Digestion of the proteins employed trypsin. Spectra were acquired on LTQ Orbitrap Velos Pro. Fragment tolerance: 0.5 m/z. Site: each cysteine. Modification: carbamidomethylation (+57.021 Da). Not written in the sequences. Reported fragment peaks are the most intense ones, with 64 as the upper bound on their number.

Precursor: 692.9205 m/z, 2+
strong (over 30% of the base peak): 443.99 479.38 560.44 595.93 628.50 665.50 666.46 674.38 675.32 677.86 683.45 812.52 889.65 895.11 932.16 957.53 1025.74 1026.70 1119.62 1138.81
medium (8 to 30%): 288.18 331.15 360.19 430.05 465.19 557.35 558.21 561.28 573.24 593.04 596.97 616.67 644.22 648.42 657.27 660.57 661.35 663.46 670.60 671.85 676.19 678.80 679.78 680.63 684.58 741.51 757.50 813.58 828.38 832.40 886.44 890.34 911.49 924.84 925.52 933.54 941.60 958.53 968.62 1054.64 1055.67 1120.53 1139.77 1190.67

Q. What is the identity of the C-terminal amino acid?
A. R (arginine).

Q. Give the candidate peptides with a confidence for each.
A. {"M(ox)VIGGVALALLGVR": 0.99}

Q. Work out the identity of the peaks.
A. 331.15 (y3 +GVR); 557.35 (y5 +LL); 628.50 (y6 +A); 741.51 (y7 +L); 812.52 (y8 +A); 911.49 (y9 +V); 968.62 (y10 +G); 1025.74 (y11 +G); 1138.81 (y12 +I); 360.19 (b3 +M(ox)VI); 573.24 (b6 +GGV); 644.22 (b7 +A); 757.50 (b8 +L); 828.38 (b9 +A); 941.60 (b10 +L); 1054.64 (b11 +L); 813.58 (y8 13C); 1026.70 (y11 13C); 1055.67 (b11 13C); 1139.77 (y12 13C)

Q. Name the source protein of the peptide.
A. Manganese-exporting P-type ATPase (ctpC, P9WPT5), residues 99 to 112.

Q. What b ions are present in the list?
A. b3, b6, b7, b8, b9, b10 and b11.